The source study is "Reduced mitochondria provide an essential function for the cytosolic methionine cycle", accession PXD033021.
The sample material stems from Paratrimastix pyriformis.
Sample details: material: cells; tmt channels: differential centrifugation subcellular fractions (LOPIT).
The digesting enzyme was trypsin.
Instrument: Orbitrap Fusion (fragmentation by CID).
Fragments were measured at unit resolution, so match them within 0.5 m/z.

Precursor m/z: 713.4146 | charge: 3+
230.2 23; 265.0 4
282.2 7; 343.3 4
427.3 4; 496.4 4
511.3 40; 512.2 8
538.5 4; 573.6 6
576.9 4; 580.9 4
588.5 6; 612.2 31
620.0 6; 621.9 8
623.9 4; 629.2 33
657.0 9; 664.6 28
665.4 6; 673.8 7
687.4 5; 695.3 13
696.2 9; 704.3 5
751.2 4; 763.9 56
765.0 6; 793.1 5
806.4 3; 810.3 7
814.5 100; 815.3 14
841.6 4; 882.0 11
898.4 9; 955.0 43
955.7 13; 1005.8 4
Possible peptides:
1. [TMT6plex]-AGDTISSGILLAVVTPALPN, 0.90
Calculated mass: 2137.2197 Da
Explained intensity: 71%
Protein: acetyl-CoA carboxytransferase (PAPYR_5624, A0ABQ8UHD7)
Observed mass: 2137.222 Da
Peaks accounted for:
| m/z | ion |
|---|---|
| 230.2 | y2 |
| 343.3 | y3 |
| 511.3 | y5 |
| 612.2 | y6 |
| 810.3 | y8 |
| 687.4 | b5 |
| 629.2 | b11^2 |
| 664.6 | b12^2 |
| 763.9 | b14^2 |
| 814.5 | b15^2 |
| 898.4 | b17^2 |
| 955.0 | b18^2 |
| 882.0 | y18-H2O^2 |
| 512.2 | y5 13C |